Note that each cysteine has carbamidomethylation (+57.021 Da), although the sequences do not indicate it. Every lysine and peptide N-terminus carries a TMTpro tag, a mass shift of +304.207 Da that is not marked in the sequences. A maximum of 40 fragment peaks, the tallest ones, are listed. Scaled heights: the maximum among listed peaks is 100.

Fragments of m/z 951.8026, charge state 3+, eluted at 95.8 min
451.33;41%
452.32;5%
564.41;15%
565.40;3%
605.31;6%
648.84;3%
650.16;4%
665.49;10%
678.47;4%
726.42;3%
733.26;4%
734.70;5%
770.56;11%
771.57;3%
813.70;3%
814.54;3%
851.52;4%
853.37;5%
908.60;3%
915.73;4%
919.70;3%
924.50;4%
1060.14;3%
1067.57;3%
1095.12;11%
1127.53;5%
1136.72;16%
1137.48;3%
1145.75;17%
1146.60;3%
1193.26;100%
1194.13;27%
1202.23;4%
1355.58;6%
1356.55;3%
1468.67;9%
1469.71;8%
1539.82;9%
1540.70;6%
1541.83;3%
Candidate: WNPFDDFEIASCSEDATIK, almost certain
Mods: only the fixed ones
Formula: C115[13C]14H191N25[15N]4O41S
Calculated mass: 2852.3824 Da
Precursor mass error: +1.2 ppm
Cleavages seen: 10 of 18
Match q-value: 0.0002
Protein match: Coronin-2A (CORO2A, Q92828)
Measured neutral mass: 2852.386 Da
Stretches of unproven order: W1-N2, P3-F7, S11-C12, S13-E14, D15-A16
Assignments:
1193.26 → b18-H2O^2
451.33 → y1
1145.75 → b17^2
1136.72 → b17-H2O^2
564.41 → y2
1095.12 → b16^2
770.56 → b10^2
665.49 → y3
1539.82 → b10
1468.67 → b9
1469.71 → b9 13C
605.31 → b2
1355.58 → b8
1540.70 → b10 13C
452.32 → y1 13C
1202.23 → b18^2
851.52 → y5
1067.57 → y7
814.54 → y12^2
1356.55 → b8 13C
648.84 → y9-H2O^2
565.40 → y2 13C

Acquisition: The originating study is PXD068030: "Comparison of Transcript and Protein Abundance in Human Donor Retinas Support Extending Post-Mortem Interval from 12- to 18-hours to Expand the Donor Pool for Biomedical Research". Taxon: Homo sapiens. Sample conditions: material: retina (macular punch inferior to fovea); mixed in multiplex: post-mortem interval 12 h and 18 h, 7 donors; fraction: high pH fraction 27% acetonitrile. The sample was digested using trypsin. How were the spectra acquired? On Orbitrap Eclipse, using CID. Fragment tolerance: 0.5 m/z.